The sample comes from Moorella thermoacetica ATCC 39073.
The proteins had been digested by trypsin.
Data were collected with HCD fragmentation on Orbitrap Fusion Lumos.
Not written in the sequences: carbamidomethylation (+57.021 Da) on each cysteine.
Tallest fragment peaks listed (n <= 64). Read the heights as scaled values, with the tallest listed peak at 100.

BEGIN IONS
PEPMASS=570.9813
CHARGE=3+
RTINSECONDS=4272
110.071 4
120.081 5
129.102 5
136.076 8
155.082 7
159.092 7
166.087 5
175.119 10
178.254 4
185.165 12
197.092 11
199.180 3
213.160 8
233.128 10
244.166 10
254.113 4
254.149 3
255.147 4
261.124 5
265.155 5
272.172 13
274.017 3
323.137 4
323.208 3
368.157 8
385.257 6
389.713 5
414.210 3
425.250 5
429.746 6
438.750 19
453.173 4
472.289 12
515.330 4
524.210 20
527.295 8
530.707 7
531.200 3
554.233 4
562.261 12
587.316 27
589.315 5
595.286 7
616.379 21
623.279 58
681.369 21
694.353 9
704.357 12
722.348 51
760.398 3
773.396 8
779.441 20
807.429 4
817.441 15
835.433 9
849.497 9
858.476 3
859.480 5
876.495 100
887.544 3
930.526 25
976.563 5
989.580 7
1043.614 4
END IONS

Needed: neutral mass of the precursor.
1709.922 Da = 3 × (m/z − 1.00728).

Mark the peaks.
imm. H at 110.071; imm. Y at 136.076; y1 at 175.119; PY-CO internal at 233.128; PY internal at 261.124; y7-H2O 2+ at 429.746; y7 2+ at 438.750; b4 at 453.173; y4 at 515.330; b5 at 524.210; a6 at 595.286; y5 at 616.379; b6 at 623.279; a7 at 694.353; b7 at 722.348; b14-NH3 2+ at 760.398; y6 at 779.441; b8 at 835.433; y7-H2O at 858.476; y7 at 876.495; y8 at 989.580

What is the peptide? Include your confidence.
HGEEAVVLPYTNIIR
Reliability: 0.90
Apparently also in the isolation window: VIIIDDSLVR/2 at m/z 571.84, with b2 at 213.160; y6 at 704.357; y7 at 817.441; y8 at 930.526; y9 at 1043.614